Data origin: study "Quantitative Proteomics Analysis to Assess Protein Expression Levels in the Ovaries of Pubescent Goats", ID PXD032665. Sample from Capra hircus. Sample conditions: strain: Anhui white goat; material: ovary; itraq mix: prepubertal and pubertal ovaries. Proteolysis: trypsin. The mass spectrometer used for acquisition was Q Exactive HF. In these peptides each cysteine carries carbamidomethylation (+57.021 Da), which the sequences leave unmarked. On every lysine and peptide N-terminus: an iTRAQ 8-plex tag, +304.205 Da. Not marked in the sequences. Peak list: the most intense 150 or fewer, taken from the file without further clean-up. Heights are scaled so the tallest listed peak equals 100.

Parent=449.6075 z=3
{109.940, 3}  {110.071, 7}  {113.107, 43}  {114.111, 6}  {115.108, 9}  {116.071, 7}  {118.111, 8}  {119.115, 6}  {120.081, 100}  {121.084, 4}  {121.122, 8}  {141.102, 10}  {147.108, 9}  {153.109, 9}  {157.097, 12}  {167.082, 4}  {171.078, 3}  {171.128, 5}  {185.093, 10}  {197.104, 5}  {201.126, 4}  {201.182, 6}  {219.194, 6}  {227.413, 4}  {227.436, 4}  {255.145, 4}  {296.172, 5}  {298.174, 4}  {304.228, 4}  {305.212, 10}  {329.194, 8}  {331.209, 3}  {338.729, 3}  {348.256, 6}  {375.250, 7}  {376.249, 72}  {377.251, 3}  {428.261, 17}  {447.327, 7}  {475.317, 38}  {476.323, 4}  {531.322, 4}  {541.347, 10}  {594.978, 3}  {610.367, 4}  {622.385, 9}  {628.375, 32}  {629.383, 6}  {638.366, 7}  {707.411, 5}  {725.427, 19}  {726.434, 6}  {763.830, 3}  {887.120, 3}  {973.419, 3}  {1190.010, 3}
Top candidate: AVFPSIVGRP (confidence 0.99)
Mods: only the fixed ones | Formula: C56[13C]7H103N16[15N]O15 | Precursor mass error: -1.3 ppm | Share of listed intensity explained: 62% | Cleavages seen: 7 of 9 | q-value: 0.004 | Neutral mass: 1345.801 Da | Peptide ends: one end was not made by the enzyme | Stretches of unproven order: G8-P10
Identified fragments: reporter ion 113.107, reporter ion 114.111, reporter ion 115.108, reporter ion 118.111, reporter ion 119.115, reporter ion 121.122, internal-VG 157.097, internal-PS-H2O 167.082, internal-PS 185.093, y2-NH3 255.145, internal-PSI 298.174, tag ion 305.212, y3 329.194, a1 348.256, b1 376.249, b1 isotope 377.251, y4 428.261, a2 447.327, b2 475.317, b2 isotope 476.323, y5 541.347, y6-H2O 610.367, b3 622.385, y6 628.375, y6 isotope 629.383, y7-H2O 707.411, y7 725.427, y7 isotope 726.434